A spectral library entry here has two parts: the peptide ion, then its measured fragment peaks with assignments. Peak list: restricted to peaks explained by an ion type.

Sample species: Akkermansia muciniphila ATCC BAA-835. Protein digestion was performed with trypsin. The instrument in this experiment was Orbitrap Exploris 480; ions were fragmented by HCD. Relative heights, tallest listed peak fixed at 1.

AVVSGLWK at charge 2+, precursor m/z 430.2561
```text
> 129.102;0.42 [y1-H2O]
> 130.086;0.24 [y1-NH3]
> 143.118;0.80 [a2]
> 147.113;1.00 [y1]
> 159.092;0.09 [imm(W)]
> 159.113;0.03 [internal VS-CO]
> 171.113;0.44 [b2]
> 187.108;0.03 [internal VS]
> 242.185;0.08 [a3]
> 244.129;0.03 [internal VSG]
> 258.145;0.04 [internal SGL]
> 329.221;0.06 [a4]
> 333.192;0.25 [y2]
> 357.213;0.06 [b4]
> 444.225;0.05 [internal SGLW]
> 446.273;0.02 [y3]
> 503.298;0.13 [y4]
> 590.328;0.45 [y5]
> 671.386;0.04 [y6-H2O]
> 689.397;0.90 [y6]
> 788.459;0.04 [y7]
```
Confidence: 99%

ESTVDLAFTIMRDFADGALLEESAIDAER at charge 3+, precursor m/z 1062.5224
```text
> 175.119;0.16 [y1]
> 300.118;0.23 [b3-H2O]
> 316.153;0.10 [internal TVD]
> 371.192;0.11 [internal AIDA]
> 375.199;0.36 [y3]
> 399.187;0.19 [b4-H2O]
> 490.225;0.33 [y4]
> 514.215;0.26 [b5-H2O]
> 532.224;0.14 [b5]
> 603.311;0.27 [y5]
> 627.296;0.17 [b6-H2O]
> 645.304;0.09 [b6]
> 674.346;0.29 [y6]
> 698.334;0.17 [b7-H2O]
> 716.346;0.11 [b7]
> 761.378;0.48 [y7]
> 890.422;0.55 [y8]
> 1001.460;0.10 [y9-H2O]
> 1019.464;1.00 [y9]
> 1055.002;0.10 [y19²⁺]
> 1055.498;0.21 [y19²⁺ isotope]
> 1132.547;0.68 [y10]
> 1162.066;0.17 [y21²⁺]
> 1162.569;0.43 [y21²⁺ isotope]
> 1235.602;0.25 [y22²⁺]
> 1236.105;0.71 [y22²⁺ isotope]
> 1245.632;0.29 [y11]
> 1271.124;0.19 [y23²⁺]
> 1373.698;0.18 [y13]
> 1374.700;0.19 [y13 isotope]
```
Confidence: 90%

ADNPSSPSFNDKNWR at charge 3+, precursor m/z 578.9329
```text
> 157.097;0.08 [internal PS-CO]
> 159.076;0.12 [a2]
> 167.082;0.07 [internal PS-H2O]
> 175.118;0.07 [y1]
> 185.092;0.12 [internal PS]
> 187.071;0.23 [b2]
> 230.078;0.09 [internal DN]
> 254.113;0.15 [internal PSS-H2O]
> 272.123;0.09 [internal PSS]
> 301.115;0.11 [b3]
> 475.239;0.14 [y3]
> 478.897;0.40 [y12³⁺]
> 490.241;0.10 [y7²⁺]
> 533.757;0.15 [y8²⁺]
> 582.282;1.00 [y9²⁺]
> 603.337;0.15 [y4]
> 616.793;0.13 [y10-H2O²⁺]
> 625.799;0.52 [y10²⁺]
> 660.307;0.07 [y11-H2O²⁺]
> 669.315;0.35 [y11²⁺]
> 708.833;0.08 [y12-H2O²⁺]
> 709.331;0.09 [y12-NH3²⁺]
> 717.841;0.78 [y12²⁺]
> 832.401;0.18 [y6]
> 979.472;0.11 [y7]
> 1066.510;0.13 [y8]
> 1163.557;0.41 [y9]
```
Confidence: 99%

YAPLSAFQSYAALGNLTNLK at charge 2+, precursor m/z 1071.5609
```text
> 120.081;0.24 [imm(F)]
> 129.102;0.38 [y1-H2O]
> 136.075;0.20 [imm(Y)]
> 183.149;0.47 [internal PL-CO]
> 211.144;0.28 [internal PL]
> 235.107;0.16 [b2]
> 280.166;0.21 [internal PLS-H2O]
> 298.176;0.46 [internal PLS]
> 332.161;0.23 [b3]
> 369.214;0.30 [internal APLS]
> 475.288;0.30 [y4]
> 516.284;0.26 [internal PLSAF]
> 585.308;0.16 [b6-H2O]
> 603.311;0.18 [b6]
> 644.339;0.33 [internal PLSAFQ]
> 759.436;0.88 [y7]
> 872.522;0.51 [y8]
> 943.559;0.67 [y9]
> 945.513;0.18 [y18-H2O²⁺]
> 946.009;0.28 [y18-NH3²⁺]
> 954.516;0.92 [y18²⁺]
> 1014.593;0.72 [y10]
> 1177.657;0.56 [y11]
> 1264.691;1.00 [y12]
> 1375.725;0.25 [y13-NH3]
> 1392.754;0.66 [y13]
> 1539.816;0.56 [y14]
> 1697.894;0.31 [y16]
```
Confidence: 90%